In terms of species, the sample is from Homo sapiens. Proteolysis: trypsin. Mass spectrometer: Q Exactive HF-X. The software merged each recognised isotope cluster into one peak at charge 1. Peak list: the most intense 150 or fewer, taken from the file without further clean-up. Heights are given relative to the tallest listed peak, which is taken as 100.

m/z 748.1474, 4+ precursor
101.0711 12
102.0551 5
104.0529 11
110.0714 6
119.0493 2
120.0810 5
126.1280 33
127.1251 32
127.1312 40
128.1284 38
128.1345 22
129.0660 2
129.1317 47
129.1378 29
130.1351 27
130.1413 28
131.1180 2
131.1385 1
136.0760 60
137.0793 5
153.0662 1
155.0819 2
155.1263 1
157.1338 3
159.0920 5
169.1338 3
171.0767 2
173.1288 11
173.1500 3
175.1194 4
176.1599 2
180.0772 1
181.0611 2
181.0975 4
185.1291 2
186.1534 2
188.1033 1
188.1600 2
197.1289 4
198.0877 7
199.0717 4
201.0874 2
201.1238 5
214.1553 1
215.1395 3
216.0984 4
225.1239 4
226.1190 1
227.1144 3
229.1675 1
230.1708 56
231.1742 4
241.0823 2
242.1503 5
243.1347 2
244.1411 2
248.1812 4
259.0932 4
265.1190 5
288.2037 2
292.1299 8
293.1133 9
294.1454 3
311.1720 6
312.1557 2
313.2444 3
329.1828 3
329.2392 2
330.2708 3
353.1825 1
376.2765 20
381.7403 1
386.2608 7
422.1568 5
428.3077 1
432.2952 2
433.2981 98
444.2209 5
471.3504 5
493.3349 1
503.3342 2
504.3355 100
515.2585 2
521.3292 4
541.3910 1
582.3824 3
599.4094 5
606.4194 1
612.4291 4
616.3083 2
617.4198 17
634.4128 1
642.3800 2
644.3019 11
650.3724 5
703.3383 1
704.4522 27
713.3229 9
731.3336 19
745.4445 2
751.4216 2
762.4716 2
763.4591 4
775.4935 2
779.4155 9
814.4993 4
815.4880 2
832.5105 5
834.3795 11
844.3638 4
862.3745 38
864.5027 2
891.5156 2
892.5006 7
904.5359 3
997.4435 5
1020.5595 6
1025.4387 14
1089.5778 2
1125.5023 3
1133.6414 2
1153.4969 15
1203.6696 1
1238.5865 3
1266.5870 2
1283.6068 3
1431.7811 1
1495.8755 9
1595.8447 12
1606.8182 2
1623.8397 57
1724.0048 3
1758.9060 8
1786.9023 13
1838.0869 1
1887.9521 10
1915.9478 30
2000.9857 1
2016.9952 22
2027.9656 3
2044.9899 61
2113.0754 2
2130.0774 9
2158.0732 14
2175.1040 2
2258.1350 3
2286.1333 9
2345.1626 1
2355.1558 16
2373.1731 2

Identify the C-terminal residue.
Lysine, symbol K.

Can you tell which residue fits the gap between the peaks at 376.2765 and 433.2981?
The gap is 57.0216, which matches glycine (G), residue mass 57.0215.

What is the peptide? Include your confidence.
#1 SRAEAESMYQIK[TMT6plex]YEELQSLAGK[TMT6plex] (firm)

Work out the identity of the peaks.
101.0711 -> Q immonium | 102.0551 -> E immonium | 104.0529 -> M immonium | 126.1280 -> reporter | 127.1251 -> reporter | 127.1312 -> reporter | 128.1284 -> reporter | 128.1345 -> reporter | 129.0660 -> int AG | 129.1317 -> reporter | 129.1378 -> reporter | 130.1351 -> reporter | 130.1413 -> reporter | 131.1385 -> reporter | 136.0760 -> Y immonium | 137.0793 -> Y immonium isotope | 157.1338 -> int LA-CO | 173.1288 -> int SL-CO | 185.1291 -> int LA | 188.1033 -> int QS-CO | 198.0877 -> int QS-H2O | 201.0874 -> int AE | 201.1238 -> int SL | 214.1553 -> int QI-CO | 215.1395 -> int EL-CO | 216.0984 -> int QS | 225.1239 -> int EL-H2O | 227.1144 -> b2-NH3 | 230.1708 -> intact tag | 231.1742 -> intact tag isotope | 241.0823 -> int EE-H2O | 242.1503 -> int QI | 243.1347 -> int EL | 244.1411 -> b2 | 259.0932 -> int EE | 265.1190 -> int YE-CO | 292.1299 -> int YQ | 293.1133 -> int YE | 311.1720 -> int LQS-H2O | 329.1828 -> int LQS | 376.2765 -> y1 | 422.1568 -> int YEE | 433.2981 -> y2 | 444.2209 -> b4 | 471.3504 -> int IK[TMT6plex] | 493.3349 -> int K[TMT6plex]Y-CO | 504.3355 -> y3 | 515.2585 -> b5 | 521.3292 -> int K[TMT6plex]Y | 599.4094 -> y4-H2O | 616.3083 -> a6 | 617.4198 -> y4 | 634.4128 -> int IK[TMT6plex]Y | 644.3019 -> b6 | 650.3724 -> int K[TMT6plex]YE | 703.3383 -> a7 | 704.4522 -> y5 | 713.3229 -> b7-H2O | 731.3336 -> b7 | 762.4716 -> int YQIK[TMT6plex] | 763.4591 -> int IK[TMT6plex]YE | 779.4155 -> int K[TMT6plex]YEE | 814.4993 -> y6-H2O | 815.4880 -> y6-NH3 | 832.5105 -> y6 | 834.3795 -> a8 | 844.3638 -> b8-H2O | 862.3745 -> b8 | 997.4435 -> a9 | 1025.4387 -> b9 | 1125.5023 -> a10 | 1153.4969 -> b10 | 1238.5865 -> a11 | 1266.5870 -> b11 | 1595.8447 -> a12 | 1606.8182 -> b12-NH3 | 1623.8397 -> b12 | 1724.0048 -> y11 | 1758.9060 -> a13 | 1786.9023 -> b13 | 1887.9521 -> a14 | 1915.9478 -> b14 | 2016.9952 -> a15 | 2027.9656 -> b15-NH3 | 2044.9899 -> b15 | 2130.0774 -> a16 | 2158.0732 -> b16 | 2258.1350 -> a17 | 2286.1333 -> b17 | 2345.1626 -> a18 | 2355.1558 -> b18-H2O | 2373.1731 -> b18

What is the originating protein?
Keratin, type II cytoskeletal 8 (KRT8, P05787), residues 274 to 295.

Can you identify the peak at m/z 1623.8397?
It is b12 at m/z 1623.8397: the first 12 residues (SRAEAESMYQIK), charge 1+.

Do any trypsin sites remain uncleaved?
Number missed: 2, directly after R2 and K12.

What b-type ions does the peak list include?
b2, b4, b5, b6, b7, b8, b9, b10, b11, b12, b13, b14, b15, b16, b17 and b18.